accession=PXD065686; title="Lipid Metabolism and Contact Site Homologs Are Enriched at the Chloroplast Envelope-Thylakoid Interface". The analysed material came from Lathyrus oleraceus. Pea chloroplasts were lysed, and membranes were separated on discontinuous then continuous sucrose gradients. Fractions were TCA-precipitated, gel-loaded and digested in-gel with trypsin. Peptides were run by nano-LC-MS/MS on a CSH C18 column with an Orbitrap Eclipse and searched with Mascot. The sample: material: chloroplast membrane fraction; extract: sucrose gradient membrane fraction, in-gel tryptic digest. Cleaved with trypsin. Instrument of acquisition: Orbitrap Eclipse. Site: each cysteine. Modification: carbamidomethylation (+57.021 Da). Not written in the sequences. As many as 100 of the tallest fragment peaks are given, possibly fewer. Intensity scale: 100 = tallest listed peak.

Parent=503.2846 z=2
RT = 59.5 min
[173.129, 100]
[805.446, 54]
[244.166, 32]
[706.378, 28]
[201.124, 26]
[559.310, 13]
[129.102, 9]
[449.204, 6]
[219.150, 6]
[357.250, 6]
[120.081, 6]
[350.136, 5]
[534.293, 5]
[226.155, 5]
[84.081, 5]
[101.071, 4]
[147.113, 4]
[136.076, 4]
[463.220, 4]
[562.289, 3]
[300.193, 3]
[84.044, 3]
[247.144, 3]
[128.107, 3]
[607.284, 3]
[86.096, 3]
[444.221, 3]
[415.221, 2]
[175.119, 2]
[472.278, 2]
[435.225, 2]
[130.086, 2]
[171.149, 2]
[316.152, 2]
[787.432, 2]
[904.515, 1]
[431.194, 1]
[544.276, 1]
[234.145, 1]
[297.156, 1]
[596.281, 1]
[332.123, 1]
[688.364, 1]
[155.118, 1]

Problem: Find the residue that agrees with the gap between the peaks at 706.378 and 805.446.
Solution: That is a gap of 99.068, so it matches valine (V) (residue mass 99.068).

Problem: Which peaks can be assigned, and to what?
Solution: y1 at 147.113 | y2 at 244.166 | y3 at 357.250 | y4 at 472.278 | y5 at 559.310 | y6 at 706.378 | y7 at 805.446 | y8 at 904.515 | b2 at 201.124 | b3 at 300.193 | b5 at 534.293 | y1-H2O at 129.102 | y1-NH3 at 130.086 | y2-H2O at 226.155 | y6-H2O at 688.364 | y7-H2O at 787.432 | a2 at 173.129 | int VF-CO at 219.150 | int VF at 247.144 | int SDL at 316.152 | int FSD-H2O at 332.123 | int FSD at 350.136 | int VFSD at 449.204 | int FSDL at 463.220 | K-NH3 immonium at 84.081 | L/I immonium at 86.096 | F immonium at 120.081

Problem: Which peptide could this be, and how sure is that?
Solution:
1) TVVFSDLPK, probability 99%

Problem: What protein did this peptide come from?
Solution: Acyl-activating enzyme 1 (KIW84_025464, A0A9D5BDN2, Pisum sativum), residues 517 to 525; the same sequence is also encoded elsewhere (other genes: 1).